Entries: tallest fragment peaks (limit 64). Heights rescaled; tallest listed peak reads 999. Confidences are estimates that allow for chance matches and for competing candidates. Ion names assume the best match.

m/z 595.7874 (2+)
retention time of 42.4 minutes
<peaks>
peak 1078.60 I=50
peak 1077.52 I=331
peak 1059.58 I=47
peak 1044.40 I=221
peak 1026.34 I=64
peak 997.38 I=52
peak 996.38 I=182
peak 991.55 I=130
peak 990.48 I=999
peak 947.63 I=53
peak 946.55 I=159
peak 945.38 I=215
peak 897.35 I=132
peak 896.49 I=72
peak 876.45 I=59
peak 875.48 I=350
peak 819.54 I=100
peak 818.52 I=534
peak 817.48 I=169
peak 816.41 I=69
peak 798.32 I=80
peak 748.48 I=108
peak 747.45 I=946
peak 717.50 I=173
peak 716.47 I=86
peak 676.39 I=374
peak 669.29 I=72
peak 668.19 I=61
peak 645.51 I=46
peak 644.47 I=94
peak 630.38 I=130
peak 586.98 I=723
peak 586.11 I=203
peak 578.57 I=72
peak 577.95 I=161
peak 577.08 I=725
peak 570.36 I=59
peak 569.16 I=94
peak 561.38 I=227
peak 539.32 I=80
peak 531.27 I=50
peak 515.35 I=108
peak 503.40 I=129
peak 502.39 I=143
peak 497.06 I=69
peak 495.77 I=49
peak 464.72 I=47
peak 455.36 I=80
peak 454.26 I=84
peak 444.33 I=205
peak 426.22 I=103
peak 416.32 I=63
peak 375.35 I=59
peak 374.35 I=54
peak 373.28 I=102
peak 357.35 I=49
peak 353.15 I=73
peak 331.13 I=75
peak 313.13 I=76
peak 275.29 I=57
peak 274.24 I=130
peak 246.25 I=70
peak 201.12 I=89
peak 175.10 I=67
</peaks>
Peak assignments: 201.12 -> b2, 246.25 -> y2, 357.35 -> y3-H2O, 373.28 -> b4, 375.35 -> y3, 416.32 -> a5, 426.22 -> b5-H2O, 444.33 -> b5, 495.77 -> y9²⁺, 515.35 -> b6, 539.32 -> y10²⁺, 561.38 -> y4, 586.98 -> precursor-H2O²⁺, 630.38 -> b7, 676.39 -> y5, 747.45 -> y6, 748.48 -> y6 13C, 798.32 -> b8-H2O, 816.41 -> b8, 818.52 -> y7, 819.54 -> y7 13C, 875.48 -> y8, 876.45 -> y8 13C, 945.38 -> b9, 946.55 -> b9 13C, 990.48 -> y9, 991.55 -> y9 13C, 1044.40 -> b10, 1059.58 -> y10-H2O, 1077.52 -> y10, 1078.60 -> y10 13C
Candidate: ISDGAADWEVK (very strong)
Precursor mass error: -1.1 ppm

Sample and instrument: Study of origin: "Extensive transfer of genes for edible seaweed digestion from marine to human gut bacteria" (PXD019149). Species of origin: Bacteroides thetaiotaomicron. Sample details: strain: 3731. Digested with trypsin. Note that the data were acquired on LTQ Orbitrap Classic with CID fragmentation. The fragment scans are low resolution (about ±0.5 m/z).